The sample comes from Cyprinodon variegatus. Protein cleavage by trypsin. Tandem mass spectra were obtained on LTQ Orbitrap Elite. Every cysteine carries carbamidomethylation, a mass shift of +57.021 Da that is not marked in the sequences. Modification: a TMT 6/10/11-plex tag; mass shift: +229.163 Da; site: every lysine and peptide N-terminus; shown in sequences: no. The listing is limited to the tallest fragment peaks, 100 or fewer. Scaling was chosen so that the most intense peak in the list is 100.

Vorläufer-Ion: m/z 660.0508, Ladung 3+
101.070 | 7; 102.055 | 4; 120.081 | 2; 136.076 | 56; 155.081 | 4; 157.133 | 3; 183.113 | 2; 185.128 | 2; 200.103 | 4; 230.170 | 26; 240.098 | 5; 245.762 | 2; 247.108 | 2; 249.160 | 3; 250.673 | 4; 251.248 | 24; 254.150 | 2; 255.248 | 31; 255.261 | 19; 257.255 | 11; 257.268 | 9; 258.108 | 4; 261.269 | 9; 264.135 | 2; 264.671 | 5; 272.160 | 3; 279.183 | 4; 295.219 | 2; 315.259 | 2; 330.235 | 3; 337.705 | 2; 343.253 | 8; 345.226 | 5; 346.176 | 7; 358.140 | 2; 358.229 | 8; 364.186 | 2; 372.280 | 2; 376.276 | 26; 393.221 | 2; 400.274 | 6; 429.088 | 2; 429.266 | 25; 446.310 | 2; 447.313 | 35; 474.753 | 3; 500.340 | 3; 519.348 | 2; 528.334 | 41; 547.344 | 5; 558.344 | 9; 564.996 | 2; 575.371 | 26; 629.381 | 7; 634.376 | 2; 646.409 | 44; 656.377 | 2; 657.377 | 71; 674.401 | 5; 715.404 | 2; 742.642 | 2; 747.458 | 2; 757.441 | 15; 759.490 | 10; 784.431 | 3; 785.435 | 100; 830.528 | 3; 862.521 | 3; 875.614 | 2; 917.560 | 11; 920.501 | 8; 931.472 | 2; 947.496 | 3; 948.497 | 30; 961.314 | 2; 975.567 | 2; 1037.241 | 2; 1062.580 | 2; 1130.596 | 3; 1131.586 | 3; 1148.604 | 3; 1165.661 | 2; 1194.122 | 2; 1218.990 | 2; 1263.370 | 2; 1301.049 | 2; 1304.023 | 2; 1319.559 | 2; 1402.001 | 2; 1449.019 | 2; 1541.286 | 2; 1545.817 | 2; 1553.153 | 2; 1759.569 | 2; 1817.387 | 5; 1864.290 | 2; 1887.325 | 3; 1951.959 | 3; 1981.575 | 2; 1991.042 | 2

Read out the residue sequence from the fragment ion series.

Charge 3+ and m/z 660.0508 put the neutral mass of the precursor at 1977.131 Da.

y ions: C-terminus first, starting mass water plus a proton (19.018):
y1 376.276: +357.258 = K(+229.16)
y2 447.313: +71.037 = A
y3 575.371: +128.058 = Q
y4 646.409: +71.038 = A
y5 759.490: +113.081 = L/I
y6 830.528: +71.038 = A
y7 917.560: +87.032 = S
Step from the last y ion to MH+: 1060.58 = an open gap

Here is the b series, read from the N-terminus and starting from a proton (1.007):
b1 358.229: +357.222 = Q with the terminal +229.16
b2 429.266: +71.037 = A
b3 528.334: +99.068 = V
b4 657.377: +129.043 = E
b5 785.435: +128.058 = Q
b6 948.497: +163.062 = Y
b8 1148.604: +200.107 = a gap, perhaps L/I + S, or T + V

From b 948.497, y 917.560 and the neutral mass: 113.09 = L/I

The spectrum matches QAVEQYLSAIAQAK, whose calculated mass is 1977.130 Da. The mass differences alone cannot distinguish L from I.

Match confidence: secure, 99%
Ions assigned: [(376.276, "y(1)"), (447.313, "y(2)"), (575.371, "y(3)"), (646.409, "y(4)"), (759.490, "y(5)"), (830.528, "y(6)"), (917.560, "y(7)"), (358.229, "b(1)"), (429.266, "b(2)"), (528.334, "b(3)"), (657.377, "b(4)"), (785.435, "b(5)"), (948.497, "b(6)"), (1148.604, "b(8)"), (558.344, "y(3)-NH3"), (629.381, "y(4)-NH3"), (931.472, "b(6)-NH3"), (1130.596, "b(8)-H2O"), (1131.586, "b(8)-NH3"), (330.235, "a(1)"), (500.340, "a(3)"), (757.441, "a(5)"), (920.501, "a(6)"), (157.133, "AI-CO internal"), (185.128, "AI internal"), (200.103, "AQ internal"), (240.098, "EQ-H2O internal"), (254.150, "LSA-H2O internal"), (258.108, "EQ internal"), (272.160, "LSA internal"), (346.176, "YLS-H2O internal"), (364.186, "YLS internal"), (101.070, "imm. Q"), (102.055, "imm. E"), (136.076, "imm. Y"), (230.170, "cleaved tag")]